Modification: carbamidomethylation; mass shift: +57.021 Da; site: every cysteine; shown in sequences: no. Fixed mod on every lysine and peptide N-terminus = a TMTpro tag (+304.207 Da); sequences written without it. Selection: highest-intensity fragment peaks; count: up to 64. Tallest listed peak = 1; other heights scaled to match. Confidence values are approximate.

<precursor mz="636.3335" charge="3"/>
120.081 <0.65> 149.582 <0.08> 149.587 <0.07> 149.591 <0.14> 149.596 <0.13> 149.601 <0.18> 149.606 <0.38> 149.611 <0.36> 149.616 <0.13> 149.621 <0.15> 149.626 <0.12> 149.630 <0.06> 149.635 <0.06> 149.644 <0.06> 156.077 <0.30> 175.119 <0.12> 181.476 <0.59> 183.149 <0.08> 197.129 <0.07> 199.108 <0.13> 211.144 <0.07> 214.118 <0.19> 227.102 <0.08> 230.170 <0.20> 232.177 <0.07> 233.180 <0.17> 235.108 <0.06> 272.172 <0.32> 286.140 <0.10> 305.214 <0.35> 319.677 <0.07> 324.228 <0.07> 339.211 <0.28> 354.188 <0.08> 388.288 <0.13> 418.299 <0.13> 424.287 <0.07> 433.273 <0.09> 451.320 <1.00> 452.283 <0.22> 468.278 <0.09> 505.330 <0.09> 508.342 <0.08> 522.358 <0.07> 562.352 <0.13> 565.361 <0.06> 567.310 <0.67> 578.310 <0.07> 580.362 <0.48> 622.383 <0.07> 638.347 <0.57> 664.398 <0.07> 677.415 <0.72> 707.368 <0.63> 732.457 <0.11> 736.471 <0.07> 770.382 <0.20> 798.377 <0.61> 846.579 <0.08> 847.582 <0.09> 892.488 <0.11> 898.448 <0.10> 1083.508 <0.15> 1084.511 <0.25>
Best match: FDACVADFPEK - near certain
Mods: only the fixed ones
Molecular formula: C74[13C]14H133N15[15N]4O25S
Precursor error: -0.3 ppm
Share of listed intensity explained: 49%
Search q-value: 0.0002
Neutral mass: 1905.979 Da
Fragment matches: 451.32 y(1), 677.42 y(3), 567.31 b(2), 120.08 imm F, 798.38 b(4), 638.35 b(3), 580.36 y(2), 305.21 intact tag, 339.21 y(3)++, 452.28 b(1), 770.38 a(4), 1083.51 b(7), 199.11 internal PE-CO, 562.35 y(2)-H2O, 286.14 internal VAD, 227.10 internal PE, 424.29 a(1)

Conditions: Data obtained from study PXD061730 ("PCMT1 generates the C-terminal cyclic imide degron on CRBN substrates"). The study covers Homo sapiens and Mus musculus. Proteins were cut into peptides with trypsin. Fragmentation by HCD; spectra measured on Orbitrap Eclipse.